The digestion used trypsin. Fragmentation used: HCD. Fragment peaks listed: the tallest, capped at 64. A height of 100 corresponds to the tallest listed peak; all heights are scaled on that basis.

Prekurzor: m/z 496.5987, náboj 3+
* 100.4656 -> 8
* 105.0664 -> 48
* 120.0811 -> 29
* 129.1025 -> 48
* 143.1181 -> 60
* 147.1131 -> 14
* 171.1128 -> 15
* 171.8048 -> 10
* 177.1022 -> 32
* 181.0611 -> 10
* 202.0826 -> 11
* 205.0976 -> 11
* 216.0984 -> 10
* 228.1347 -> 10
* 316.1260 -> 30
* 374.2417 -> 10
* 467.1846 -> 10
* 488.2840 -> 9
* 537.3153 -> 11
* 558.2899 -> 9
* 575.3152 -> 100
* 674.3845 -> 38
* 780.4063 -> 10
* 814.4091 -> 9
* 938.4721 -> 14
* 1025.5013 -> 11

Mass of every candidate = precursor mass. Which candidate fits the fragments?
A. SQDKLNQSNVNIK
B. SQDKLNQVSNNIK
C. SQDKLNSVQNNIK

B, peptide SQDKLNQVSNNIK. Matched fragment ions of the b and y series: 5 for A, 7 for B and 4 for C.

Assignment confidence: secure
Labelled peaks:
- 129.1025: y1-H2O
- 147.1131: y1
- 216.0984: b2
- 316.1260: int(SNN)
- 374.2417: y3
- 488.2840: y4
- 558.2899: y5-NH3
- 575.3152: y5
- 674.3845: y6
- 814.4091: b7